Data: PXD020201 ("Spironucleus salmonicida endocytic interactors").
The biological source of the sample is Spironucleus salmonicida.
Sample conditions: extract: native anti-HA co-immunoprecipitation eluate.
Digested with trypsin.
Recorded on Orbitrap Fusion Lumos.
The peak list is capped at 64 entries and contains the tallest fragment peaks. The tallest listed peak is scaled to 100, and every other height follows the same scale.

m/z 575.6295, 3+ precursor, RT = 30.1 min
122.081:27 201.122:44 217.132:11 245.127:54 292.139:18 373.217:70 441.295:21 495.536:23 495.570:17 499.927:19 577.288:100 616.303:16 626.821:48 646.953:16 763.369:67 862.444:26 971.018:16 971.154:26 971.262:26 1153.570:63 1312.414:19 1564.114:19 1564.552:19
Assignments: y3 (373.217) | y5 (616.303) | y6 (763.369) | y7 (862.444) | y10 (1153.570) | y10++ (577.288) | y11++ (626.821) | a2 (201.122) | internal-PF-CO (217.132) | internal-PF (245.127) | internal-PGH (292.139)
Peptide matches:
* DIPFVPGHVFQDPTR - 0.90
Chemical formula: C80H117N21O22
Monoisotopic mass: 1723.8682 Da
Backbone bonds with an ion: 6 of 14
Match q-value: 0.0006
Neutral mass: 1723.867 Da
Residues whose order the peaks leave open: D1-F4, P6-H8, Q11-D12, P13-R15